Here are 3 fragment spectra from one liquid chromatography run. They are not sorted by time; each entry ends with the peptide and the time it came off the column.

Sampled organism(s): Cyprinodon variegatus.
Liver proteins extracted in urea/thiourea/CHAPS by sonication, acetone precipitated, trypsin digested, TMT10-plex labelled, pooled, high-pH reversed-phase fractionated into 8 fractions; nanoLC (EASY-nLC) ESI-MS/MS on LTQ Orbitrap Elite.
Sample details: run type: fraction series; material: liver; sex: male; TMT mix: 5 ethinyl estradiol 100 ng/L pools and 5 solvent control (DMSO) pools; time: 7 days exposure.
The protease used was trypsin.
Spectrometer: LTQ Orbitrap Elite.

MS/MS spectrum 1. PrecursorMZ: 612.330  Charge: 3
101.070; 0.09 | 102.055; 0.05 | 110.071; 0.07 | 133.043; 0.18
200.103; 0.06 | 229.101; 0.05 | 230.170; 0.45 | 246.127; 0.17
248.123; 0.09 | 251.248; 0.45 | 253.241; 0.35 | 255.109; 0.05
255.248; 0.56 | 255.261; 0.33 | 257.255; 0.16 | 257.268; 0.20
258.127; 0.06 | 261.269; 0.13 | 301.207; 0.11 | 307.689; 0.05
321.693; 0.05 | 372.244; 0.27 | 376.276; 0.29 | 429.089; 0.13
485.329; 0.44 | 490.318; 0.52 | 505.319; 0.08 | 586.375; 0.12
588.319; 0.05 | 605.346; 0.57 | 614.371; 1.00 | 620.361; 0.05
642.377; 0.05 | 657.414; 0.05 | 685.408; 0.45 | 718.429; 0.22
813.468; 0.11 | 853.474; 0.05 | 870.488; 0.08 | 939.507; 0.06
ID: [+229.1629]-AALEAQGSC[+57.0215]LN[+0.9840]NK[+229.1629]
Confidence: 98%
Interpreted peaks:
| m/z | ion |
|---|---|
| 614.371 | b4 |
| 605.346 | y3 |
| 490.318 | y2 |
| 685.408 | b5 |
| 230.170 | whole tag |
| 485.329 | b3 |
| 376.276 | y1 |
| 372.244 | b2 |
| 718.429 | y4 |
| 133.043 | imm. C(cam) |
| 586.375 | a4 |
| 301.207 | b1 |
| 813.468 | b6 |
| 101.070 | imm. Q |
| 870.488 | b7 |
| 200.103 | AQ internal |
| 939.507 | b8-H2O |
| 102.055 | imm. E |
| 588.319 | y3-NH3 |
| 657.414 | a5 |
Recorded at 87.8 min

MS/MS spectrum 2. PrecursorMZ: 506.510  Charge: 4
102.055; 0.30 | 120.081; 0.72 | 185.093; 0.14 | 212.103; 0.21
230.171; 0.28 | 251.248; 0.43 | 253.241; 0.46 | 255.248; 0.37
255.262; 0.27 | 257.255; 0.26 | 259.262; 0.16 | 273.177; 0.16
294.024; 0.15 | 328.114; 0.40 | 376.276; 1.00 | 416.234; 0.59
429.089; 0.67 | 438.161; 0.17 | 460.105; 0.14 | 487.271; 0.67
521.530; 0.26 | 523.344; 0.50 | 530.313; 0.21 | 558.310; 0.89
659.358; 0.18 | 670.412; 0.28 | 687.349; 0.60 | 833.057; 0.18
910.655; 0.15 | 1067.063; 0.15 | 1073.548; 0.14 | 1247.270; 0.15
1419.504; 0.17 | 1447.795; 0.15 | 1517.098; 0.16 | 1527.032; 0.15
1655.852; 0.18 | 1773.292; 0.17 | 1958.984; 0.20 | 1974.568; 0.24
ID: [+229.1629]-ADAAEQPDDPNFFK[+229.1629]
Confidence: 99%
Interpreted peaks:
| m/z | ion |
|---|---|
| 376.276 | y1 |
| 558.310 | b4 |
| 120.081 | imm. F |
| 487.271 | b3 |
| 687.349 | b5 |
| 416.234 | b2 |
| 523.344 | y2 |
| 328.114 | PDD internal |
| 102.055 | imm. E |
| 670.412 | y3 |
| 230.171 | whole tag |
| 530.313 | a4 |
| 212.103 | PN internal |
| 659.358 | a5 |
Recorded at 116.8 min

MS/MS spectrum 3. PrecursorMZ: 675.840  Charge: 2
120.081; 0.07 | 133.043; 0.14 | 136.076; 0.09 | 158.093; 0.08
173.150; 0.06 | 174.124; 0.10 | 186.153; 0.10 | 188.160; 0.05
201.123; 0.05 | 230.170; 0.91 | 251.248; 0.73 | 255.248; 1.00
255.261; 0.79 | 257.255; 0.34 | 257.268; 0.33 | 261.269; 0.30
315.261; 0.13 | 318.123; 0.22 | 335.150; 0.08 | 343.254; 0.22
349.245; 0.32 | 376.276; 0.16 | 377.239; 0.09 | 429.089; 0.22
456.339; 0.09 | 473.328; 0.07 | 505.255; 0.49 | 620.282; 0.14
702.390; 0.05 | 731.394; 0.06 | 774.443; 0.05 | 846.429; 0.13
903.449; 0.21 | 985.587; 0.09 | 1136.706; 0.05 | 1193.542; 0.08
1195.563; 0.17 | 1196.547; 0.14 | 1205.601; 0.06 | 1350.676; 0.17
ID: [+229.1629]-LLC[+57.0215]DN[+0.9840]GLC[+57.0215]R
Confidence: 99%
Interpreted peaks:
| m/z | ion |
|---|---|
| 230.170 | whole tag |
| 505.255 | y4 |
| 343.254 | b1 |
| 318.123 | y2-NH3 |
| 903.449 | b6 |
| 1350.676 | precursor |
| 620.282 | y5 |
| 133.043 | imm. C(cam) |
| 315.261 | a1 |
| 846.429 | b5 |
| 456.339 | b2 |
| 158.093 | y1-NH3 |
| 335.150 | y2 |
| 731.394 | b4 |
Recorded at 102.8 min